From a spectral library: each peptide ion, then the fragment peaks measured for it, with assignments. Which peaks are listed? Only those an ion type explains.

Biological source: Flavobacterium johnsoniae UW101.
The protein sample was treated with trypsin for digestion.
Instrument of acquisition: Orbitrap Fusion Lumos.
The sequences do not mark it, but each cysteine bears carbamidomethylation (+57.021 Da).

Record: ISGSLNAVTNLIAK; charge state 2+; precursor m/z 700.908
(129.102 15) y(1)-H2O
(145.061 7) int SG
(147.113 19) y(1)
(173.128 31) a(2)
(183.113 7) b(2)-H2O
(200.139 18) y(2)-H2O
(201.123 43) b(2)
(214.082 10) int SGS-H2O
(218.150 30) y(2)
(228.134 20) int LN
(232.093 19) int SGS
(240.134 30) b(3)-H2O
(299.171 14) int LNA
(315.166 9) int SLN
(317.181 7) a(4)
(327.167 37) b(4)-H2O
(329.182 13) int TNL
(331.234 20) y(3)
(345.177 25) b(4)
(428.251 11) int VTNL
(444.318 11) y(4)
(541.336 6) y(5)-NH3
(555.279 7) b(6)-NH3
(558.360 16) y(5)
(659.409 68) y(6)
(758.477 68) y(7)
(829.515 52) y(8)
(926.534 11) y(9)-NH3
(943.556 100) y(9)
(957.494 12) b(10)
(1056.640 27) y(10)
(1143.677 13) y(11)
(1200.695 36) y(12)
(1287.726 27) y(13)
Chance of being right: 0.99

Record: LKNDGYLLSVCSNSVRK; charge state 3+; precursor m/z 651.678
(201.123 8) int LS
(230.077 12) int ND
(242.186 16) b(2)
(287.099 14) int NDG
(303.214 5) y(2)
(334.176 6) int GYL
(336.120 10) int DGY
(356.228 5) b(3)
(402.282 7) y(3)
(425.713 15) y(7) 2+
(449.204 5) int DGYL
(450.162 13) int NDGY
(475.247 8) y(8) 2+
(489.315 13) y(4)
(518.765 9) y(9) 2+
(519.263 9) y(9) 2+ iso1
(575.303 8) y(10) 2+
(603.356 16) y(5)
(613.982 10) y(16) 3+
(614.318 16) y(16) 3+ iso1
(631.848 9) y(11) 2+
(674.317 5) b(6)-NH3
(690.389 48) y(6)
(691.338 14) b(6)
(741.893 9) y(13) 2+
(799.406 9) y(14) 2+
(804.424 29) b(7)
(833.396 11) y(7)-NH3
(850.419 100) y(7)
(856.423 37) y(15) 2+
(917.504 10) b(8)
(949.486 26) y(8)
(986.527 9) b(9)-H2O
(1004.539 10) b(9)
(1019.494 8) y(9)-NH3
(1036.519 94) y(9)
(1149.602 34) y(10)
(1262.686 16) y(11)
Chance of being right: 0.99

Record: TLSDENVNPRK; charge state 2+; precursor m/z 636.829
(129.102 16) y(1)-H2O
(147.112 4) y(1)
(187.144 100) a(2)
(203.066 5) int SD
(215.139 23) b(2)
(302.169 4) b(3)
(400.266 22) y(3)
(419.732 3) y(7)-H2O 2+
(428.733 4) y(7) 2+
(497.280 5) y(4)-NH3
(514.309 19) y(4)
(520.761 4) y(9)-H2O 2+
(529.764 16) y(9) 2+
(586.307 5) y(10) 2+
(613.377 7) y(5)
(627.823 12) parent-H2O 2+
(710.398 4) y(6)-NH3
(727.421 15) y(6)
(759.346 3) b(7)
(856.461 18) y(7)
(954.467 5) y(8)-NH3
(971.488 19) y(8)
(1041.494 8) y(9)-NH3
(1058.519 91) y(9)
Chance of being right: 0.99

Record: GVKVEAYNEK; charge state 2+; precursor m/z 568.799
(129.102 100) a(2)
(130.085 6) y(1)-NH3
(136.075 19) Y immonium
(147.112 11) y(1)
(157.096 5) b(2)
(229.118 3) int VE
(258.143 4) y(2)-H2O
(276.154 2) y(2)
(278.113 3) int YN
(300.154 3) int VEA
(366.249 6) b(4)-H2O
(373.170 4) y(3)-NH3
(384.260 13) b(4)
(390.198 12) y(3)
(482.241 6) y(8)-NH3 2+
(490.755 26) y(8) 2+
(553.263 8) y(4)
(624.297 15) y(5)
(735.330 6) y(6)-H2O
(747.401 3) b(7)
(753.339 41) y(6)
(834.398 3) y(7)-H2O
(852.407 38) y(7)
(980.502 13) y(8)
Chance of being right: 0.99

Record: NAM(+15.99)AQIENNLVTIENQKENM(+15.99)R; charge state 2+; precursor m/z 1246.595
(158.092 7) a(2)
(186.087 8) b(2)
(219.079 13) int AM(+15.99)
(269.124 10) b(3)-CH4SO
(315.112 8) b(3)-H2O
(333.122 45) b(3)
(340.160 9) b(4)-CH4SO
(347.138 17) int M(+15.99)AQ
(372.198 20) y(3)-CH4SO
(404.158 28) b(4)
(436.196 17) y(3)
(471.217 9) int IENN
(501.240 16) y(4)-CH4SO
(532.216 23) b(5)
(565.236 11) y(4)
(581.306 9) b(6)-CH4SO
(629.335 14) y(5)-CH4SO
(645.302 25) b(6)
(871.438 25) y(7)-CH4SO
(935.432 16) y(7)
(1000.476 36) y(8)-CH4SO
(1064.478 22) y(8)
(1113.562 25) y(9)-CH4SO
(1115.511 11) b(10)
(1145.536 9) y(19)-NH3 2+
(1177.559 15) y(9)
(1214.607 100) y(10)-CH4SO
(1278.609 46) y(10)
(1313.672 28) y(11)-CH4SO
(1377.674 24) y(11)
(1490.755 11) y(12)
(1540.807 11) y(13)-CH4SO
(1604.801 11) y(13)
(1654.853 22) y(14)-CH4SO
Chance of being right: 0.99